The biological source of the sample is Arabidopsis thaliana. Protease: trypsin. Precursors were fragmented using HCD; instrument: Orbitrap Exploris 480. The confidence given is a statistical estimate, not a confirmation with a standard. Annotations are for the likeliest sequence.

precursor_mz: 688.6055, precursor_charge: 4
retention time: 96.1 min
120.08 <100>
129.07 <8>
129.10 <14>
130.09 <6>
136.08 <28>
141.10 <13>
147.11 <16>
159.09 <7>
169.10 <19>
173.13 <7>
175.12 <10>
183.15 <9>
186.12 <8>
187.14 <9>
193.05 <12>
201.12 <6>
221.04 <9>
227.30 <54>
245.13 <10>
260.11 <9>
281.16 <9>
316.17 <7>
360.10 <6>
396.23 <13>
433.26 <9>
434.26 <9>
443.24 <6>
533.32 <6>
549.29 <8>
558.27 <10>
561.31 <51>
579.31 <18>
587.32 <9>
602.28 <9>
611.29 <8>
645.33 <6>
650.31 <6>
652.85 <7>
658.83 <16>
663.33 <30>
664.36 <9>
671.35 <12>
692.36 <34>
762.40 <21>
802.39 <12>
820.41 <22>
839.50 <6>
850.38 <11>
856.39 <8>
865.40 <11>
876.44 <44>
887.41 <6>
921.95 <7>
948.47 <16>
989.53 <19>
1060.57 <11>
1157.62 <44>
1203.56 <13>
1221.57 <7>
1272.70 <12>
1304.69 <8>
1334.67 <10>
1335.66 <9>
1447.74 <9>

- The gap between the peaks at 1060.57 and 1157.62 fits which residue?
  Measured gap 97.05 versus residue mass 97.05: a match to proline (P).

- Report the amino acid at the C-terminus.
  Lysine (K)

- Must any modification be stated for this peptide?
  Yes. Reportable: deamidation on N8.

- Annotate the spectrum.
  147.11,y1+ +K
434.26,y4+ +SVT
549.29,y5+ +D
663.33,y6+ +N
762.40,y7+ +V
876.44,y8+ +N
989.53,y9+ +I
1060.57,y10+ +A
1157.62,y11+ +P
579.31,y11++
1304.69,y12+ +F
652.85,y12++
433.26,b3+ +RLY
561.31,b4+ +Q
281.16,b4++
692.36,b5+ +M
820.41,b6+ +Q
948.47,b7+ +Q
1221.57,b10+ +N(deam)GT
611.29,b10++
1447.74,b12+ +LL
129.10,y1-H2O+
130.09,y1-NH3+
645.33,y6-H2O+
1203.56,b10-H2O+
602.28,b10-H2O++
658.83,b11-H2O++
533.32,a4+
664.36,a5+
141.10,PA-CO internal
169.10,PA internal
173.13,VT-CO internal
201.12,VT internal
245.13,FP internal
260.11,QM internal
316.17,FPA internal
396.23,PAIN internal
120.08,imm F
136.08,imm Y

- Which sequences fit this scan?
  RLYQMQQN(deam)GTLLFPAINVNDSVTK (fairly high)

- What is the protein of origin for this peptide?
  Adenosylhomocysteinase 1 (SAHH1, O23255), residues 212 to 235; it is shared, with other genes numbering 2.